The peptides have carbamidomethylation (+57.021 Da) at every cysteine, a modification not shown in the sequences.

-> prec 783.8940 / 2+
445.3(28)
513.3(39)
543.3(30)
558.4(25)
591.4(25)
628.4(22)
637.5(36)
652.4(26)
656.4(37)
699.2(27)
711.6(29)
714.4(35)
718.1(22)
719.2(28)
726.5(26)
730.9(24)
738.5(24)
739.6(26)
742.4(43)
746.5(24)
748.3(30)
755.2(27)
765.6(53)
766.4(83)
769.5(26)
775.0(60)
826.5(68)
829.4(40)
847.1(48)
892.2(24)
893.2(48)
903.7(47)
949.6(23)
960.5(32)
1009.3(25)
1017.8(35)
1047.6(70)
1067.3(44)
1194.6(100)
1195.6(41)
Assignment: TDGVFSMDGVIANLK (99%)
Protein's organism: Escherichia coli
Precursor neutral mass: 1565.773 Da
Specificity: one end was not made by the enzyme
Stretches of unproven order: T1-V4, G9-V10, A12-K15
Peak labels:
mz,ion
445.3,y4
558.4,y5
714.4,y7
775.0,precursor-H2O^2+
829.4,y8
960.5,y9
1009.3,b10
1047.6,y10
1194.6,y11
1195.6,y11 isotope

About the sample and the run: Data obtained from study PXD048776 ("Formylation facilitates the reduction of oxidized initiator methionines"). Organism(s): Escherichia coli. The study asks how formylation or acetylation of initiator methionines affects their oxidation and their enzymatic reduction by methionine sulfoxide reductases. These two runs appear to be in vitro assays of a formylated MobB N-terminal substrate reduced by MsrA or by MsrB. Conditions of this sample: method: C18 nanoLC, Orbitrap Fusion Lumos, positive mode, DDA CID. Peptides were produced with trypsin as the protease. The experiment used CID for fragmentation. Fragment m/z values are accurate only to about 0.5.